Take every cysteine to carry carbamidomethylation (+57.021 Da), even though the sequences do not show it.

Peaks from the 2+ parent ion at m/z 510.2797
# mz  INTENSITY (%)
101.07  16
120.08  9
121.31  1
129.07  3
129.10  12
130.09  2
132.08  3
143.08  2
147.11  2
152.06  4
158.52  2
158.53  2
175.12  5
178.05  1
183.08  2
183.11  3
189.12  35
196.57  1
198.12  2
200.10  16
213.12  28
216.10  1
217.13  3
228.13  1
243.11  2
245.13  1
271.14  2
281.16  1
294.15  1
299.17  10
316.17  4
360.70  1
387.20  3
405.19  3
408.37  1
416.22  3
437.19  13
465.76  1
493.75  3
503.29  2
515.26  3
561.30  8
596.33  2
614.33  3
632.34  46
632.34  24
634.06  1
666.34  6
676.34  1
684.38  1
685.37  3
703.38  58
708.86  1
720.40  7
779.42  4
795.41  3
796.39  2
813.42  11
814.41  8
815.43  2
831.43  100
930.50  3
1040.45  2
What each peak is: 831.43 is b8, 703.38 is b7, 632.34 is b6, 189.12 is y2, 200.10 is internal AQ, 101.07 is Q immonium, 813.42 is b8-H2O, 299.17 is b3-H2O, 120.08 is F immonium, 814.41 is b8-NH3, 561.30 is b5, 316.17 is internal PFA, 685.37 is b7-H2O, 515.26 is internal PFAAQ, 387.20 is internal PFAA, 930.50 is b9, 416.22 is b8²⁺, 217.13 is internal PF-CO, 614.33 is b6-H2O, 271.14 is internal AAQ, 143.08 is internal AA, 198.12 is b2-H2O, 281.16 is b5²⁺, 245.13 is internal PF, 228.13 is internal QV, 465.76 is b9²⁺
Assignment: KSTPFAAQVA (95%)
Formula: C46H74N12O14
Precursor error: +0.1 ppm
Explained intensity: 69%
Bond coverage: 5 of 9
From protein: Small ribosomal subunit protein uS11 (rpsK, P0A7S1)
Protein's organism: Escherichia coli
Neutral mass: 1018.545 Da
Termini: one end was not made by the enzyme
Order not shown by the fragments: K1-F5

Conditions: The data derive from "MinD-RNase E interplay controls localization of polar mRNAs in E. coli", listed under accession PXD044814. Organism: Escherichia coli. Sample conditions: strain: chi1488 (minicell-producing); material: minicells (cell poles); extract: anti-GFP pull-down of MS2-GFP-bound RNA, on-bead tryptic digest. Protease: trypsin. Acquisition instrument: Q Exactive Plus. Fragment peaks have been charge-reduced to 1+ wherever their charge could be determined.